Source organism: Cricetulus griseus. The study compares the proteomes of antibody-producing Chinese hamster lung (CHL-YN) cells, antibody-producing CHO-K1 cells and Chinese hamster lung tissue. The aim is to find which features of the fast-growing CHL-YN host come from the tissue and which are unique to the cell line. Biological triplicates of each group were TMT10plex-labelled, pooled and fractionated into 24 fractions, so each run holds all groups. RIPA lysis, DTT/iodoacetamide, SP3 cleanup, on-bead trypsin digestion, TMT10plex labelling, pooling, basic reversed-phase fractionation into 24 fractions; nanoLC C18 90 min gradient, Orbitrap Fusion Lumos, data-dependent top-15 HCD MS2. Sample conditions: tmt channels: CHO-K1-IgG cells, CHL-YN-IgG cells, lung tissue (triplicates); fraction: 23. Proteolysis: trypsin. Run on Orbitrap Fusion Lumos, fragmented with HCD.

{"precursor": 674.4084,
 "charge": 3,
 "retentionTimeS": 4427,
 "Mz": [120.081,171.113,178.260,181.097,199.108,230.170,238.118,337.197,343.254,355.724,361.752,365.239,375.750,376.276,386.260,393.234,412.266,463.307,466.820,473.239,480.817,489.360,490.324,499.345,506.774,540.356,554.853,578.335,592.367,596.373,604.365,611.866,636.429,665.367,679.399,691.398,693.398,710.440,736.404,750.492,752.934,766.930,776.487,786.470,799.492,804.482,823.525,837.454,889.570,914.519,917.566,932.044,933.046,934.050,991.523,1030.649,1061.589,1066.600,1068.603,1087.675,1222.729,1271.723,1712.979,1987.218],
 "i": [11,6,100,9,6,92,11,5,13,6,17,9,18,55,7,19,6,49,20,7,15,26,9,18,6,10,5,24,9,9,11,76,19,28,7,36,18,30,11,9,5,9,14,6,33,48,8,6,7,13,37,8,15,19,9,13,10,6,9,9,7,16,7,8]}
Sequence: [TMT6plex]-YK[TMT6plex]PLFDYFIK[TMT6plex] - 99%
Modified residues: a TMT 6/10/11-plex tag on the N-terminus, a TMT 6/10/11-plex tag on K2 and a TMT 6/10/11-plex tag on K10 | Molecular formula: C93[13C]12H156N15[15N]3O21 | Precursor mass error: +1.4 ppm | Explained intensity: 40% | Bonds covered: 8 of 9 | Protein's organism: Cricetulus griseus | Order not fixed by the main ion series: P3-L4
What each peak is:
- tag ion, 230.170
- b6^2+, 611.866
- y1, 376.276
- y4, 799.492
- y2, 489.360
- b1, 393.234
- y3, 636.429
- b2^2+, 375.750
- b7^2+, 693.398
- y8, 1271.723
- b4^2+, 480.817
- y5, 914.519
- imm. F, 120.081
- y6, 1061.589
- b8^2+, 766.930
- b2, 750.492
- a1, 365.239
- b6, 1222.729
- internal PLFD, 473.239